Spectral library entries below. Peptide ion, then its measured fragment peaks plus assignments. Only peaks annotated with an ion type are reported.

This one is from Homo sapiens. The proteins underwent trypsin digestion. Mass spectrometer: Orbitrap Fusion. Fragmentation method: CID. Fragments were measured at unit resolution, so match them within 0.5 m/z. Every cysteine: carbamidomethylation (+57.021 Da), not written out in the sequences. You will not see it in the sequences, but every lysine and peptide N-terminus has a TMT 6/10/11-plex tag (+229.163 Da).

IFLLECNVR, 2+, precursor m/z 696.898
315.27 179 a1+
343.30 310 b1+
490.32 283 b2+
491.29 54 b2+ isotope
548.27 348 y4+
549.27 61 y4+ isotope
575.36 71 a3+
603.44 351 b3+
604.44 63 b3+ isotope
677.31 189 y5+
678.24 55 y5+ isotope
688.07 392 prec-H2O++
716.41 286 b4+
790.29 228 y6+
791.33 54 y6+ isotope
903.33 213 y7+
904.25 54 y7+ isotope
1050.53 999 y8+
Est. probability: 0.99

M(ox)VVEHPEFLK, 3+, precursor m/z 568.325
376.35 393 y1+
431.90 287 y5++
489.37 105 y2+
534.57 115 b7++
547.16 999 a3+
607.95 137 b8++
614.84 81 y8++
636.32 115 y3+
637.44 33 y3+ isotope
664.13 304 y9++
704.31 66 b4+
765.45 46 y4+
841.27 114 b5+
842.26 34 b5+ isotope
Est. probability: 0.99

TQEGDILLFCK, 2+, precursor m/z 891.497
376.34 492 y1+
588.36 344 b3+
683.40 590 y3+
760.24 999 b5+
796.38 587 y4+
855.34 636 b6-H2O+
986.30 626 b7+
987.38 494 b7+ isotope
1022.39 658 y6+
Est. probability: 0.99

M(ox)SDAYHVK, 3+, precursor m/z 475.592
306.83 598 y3++
376.31 999 y1+
377.35 108 y1+ isotope
423.90 777 y5++
466.58 501 b6-H2O++
469.71 358 prec-H2O+++
579.19 307 b3+
650.25 166 b4+
813.24 501 b5+
814.31 108 b5+ isotope
Est. probability: 0.99